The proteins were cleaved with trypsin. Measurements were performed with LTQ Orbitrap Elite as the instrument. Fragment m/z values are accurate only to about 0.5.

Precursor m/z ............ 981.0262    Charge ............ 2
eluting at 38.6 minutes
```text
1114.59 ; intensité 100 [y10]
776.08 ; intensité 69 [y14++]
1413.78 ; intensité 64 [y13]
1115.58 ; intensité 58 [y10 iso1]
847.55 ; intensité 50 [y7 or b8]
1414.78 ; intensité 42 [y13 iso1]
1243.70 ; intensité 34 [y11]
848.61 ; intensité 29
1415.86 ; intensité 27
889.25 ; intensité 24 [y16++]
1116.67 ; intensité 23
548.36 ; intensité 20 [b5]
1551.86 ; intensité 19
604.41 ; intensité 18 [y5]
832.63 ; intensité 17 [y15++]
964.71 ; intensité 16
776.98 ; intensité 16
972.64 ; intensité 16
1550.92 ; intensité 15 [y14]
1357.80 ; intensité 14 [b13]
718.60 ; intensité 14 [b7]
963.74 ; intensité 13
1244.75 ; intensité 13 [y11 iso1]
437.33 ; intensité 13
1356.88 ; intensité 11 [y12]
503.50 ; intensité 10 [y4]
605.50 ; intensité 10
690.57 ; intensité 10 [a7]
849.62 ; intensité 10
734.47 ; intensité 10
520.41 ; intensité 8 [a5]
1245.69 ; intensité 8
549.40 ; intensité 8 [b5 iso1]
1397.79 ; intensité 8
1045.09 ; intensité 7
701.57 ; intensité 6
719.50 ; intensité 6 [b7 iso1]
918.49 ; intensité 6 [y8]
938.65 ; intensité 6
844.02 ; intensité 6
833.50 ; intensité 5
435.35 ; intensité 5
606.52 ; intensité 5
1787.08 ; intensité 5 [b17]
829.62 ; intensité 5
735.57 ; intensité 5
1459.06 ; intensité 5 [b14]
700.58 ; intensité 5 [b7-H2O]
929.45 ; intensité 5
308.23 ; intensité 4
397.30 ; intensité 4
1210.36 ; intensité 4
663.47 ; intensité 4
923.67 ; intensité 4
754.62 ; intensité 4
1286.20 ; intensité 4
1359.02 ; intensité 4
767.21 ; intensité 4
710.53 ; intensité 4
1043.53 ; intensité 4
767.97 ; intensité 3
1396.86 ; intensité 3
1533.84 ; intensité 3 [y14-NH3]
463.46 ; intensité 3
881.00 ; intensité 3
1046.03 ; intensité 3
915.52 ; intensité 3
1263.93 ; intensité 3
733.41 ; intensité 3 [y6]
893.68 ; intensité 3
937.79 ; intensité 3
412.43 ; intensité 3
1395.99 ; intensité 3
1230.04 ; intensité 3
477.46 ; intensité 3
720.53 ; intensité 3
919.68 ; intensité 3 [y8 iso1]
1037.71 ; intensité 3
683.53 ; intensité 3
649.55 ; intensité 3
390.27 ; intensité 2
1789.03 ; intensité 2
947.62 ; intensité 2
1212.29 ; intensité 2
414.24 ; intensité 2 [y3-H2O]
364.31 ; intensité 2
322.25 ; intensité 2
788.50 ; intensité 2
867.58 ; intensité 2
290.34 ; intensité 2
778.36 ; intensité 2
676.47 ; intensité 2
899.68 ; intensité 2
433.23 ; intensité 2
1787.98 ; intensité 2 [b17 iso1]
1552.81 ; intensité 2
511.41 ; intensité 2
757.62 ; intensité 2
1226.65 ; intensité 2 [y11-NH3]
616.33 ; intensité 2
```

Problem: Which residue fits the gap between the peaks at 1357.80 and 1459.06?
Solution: The difference is 101.26, which corresponds to threonine (T), residue mass 101.05.

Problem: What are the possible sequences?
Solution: LALLHGLEPVANETAQER
P(correct): 0.99

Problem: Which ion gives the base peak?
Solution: The m/z 1114.59 peak is y10, meaning the last 10 residues (PVANETAQER), charge 1+.

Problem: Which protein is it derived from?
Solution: Uncharacterized protein (30M24.380, Q586P5), residues 547 to 564.

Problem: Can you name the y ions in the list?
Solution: y4, y5, y6, y8, y10, y11, y12, y13, y14, y15 and y16.

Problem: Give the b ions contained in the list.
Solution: b5, b7, b13, b14 and b17.